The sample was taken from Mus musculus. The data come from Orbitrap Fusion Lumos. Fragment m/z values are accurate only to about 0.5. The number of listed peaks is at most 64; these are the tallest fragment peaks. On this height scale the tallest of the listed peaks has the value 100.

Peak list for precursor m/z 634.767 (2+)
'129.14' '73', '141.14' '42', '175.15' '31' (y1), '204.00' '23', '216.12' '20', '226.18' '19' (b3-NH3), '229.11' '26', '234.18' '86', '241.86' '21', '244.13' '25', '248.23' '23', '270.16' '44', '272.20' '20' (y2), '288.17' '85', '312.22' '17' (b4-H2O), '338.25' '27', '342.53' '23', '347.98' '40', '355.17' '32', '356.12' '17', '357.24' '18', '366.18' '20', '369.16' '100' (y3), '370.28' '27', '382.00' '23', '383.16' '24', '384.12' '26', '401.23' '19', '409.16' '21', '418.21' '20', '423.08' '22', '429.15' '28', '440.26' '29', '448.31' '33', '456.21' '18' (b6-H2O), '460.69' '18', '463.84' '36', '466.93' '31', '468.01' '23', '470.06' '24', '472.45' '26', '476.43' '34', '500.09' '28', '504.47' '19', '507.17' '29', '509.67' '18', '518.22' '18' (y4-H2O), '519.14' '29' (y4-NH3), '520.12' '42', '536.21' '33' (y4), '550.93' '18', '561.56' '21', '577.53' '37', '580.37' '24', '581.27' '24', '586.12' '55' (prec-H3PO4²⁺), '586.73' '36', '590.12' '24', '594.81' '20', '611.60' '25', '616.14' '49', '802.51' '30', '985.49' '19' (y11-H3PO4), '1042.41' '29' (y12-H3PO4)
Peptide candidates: {"KGGSGSGSDS[Phospho]PPR": "80%", "KGGSGS[Phospho]GSDSPPR": "5%", "KGGSGSGS[Phospho]DSPPR": "5%", "KGGS[Phospho]GSGSDSPPR": "5%"}
Localization is not certain.
Precursor neutral mass: 1267.519 Da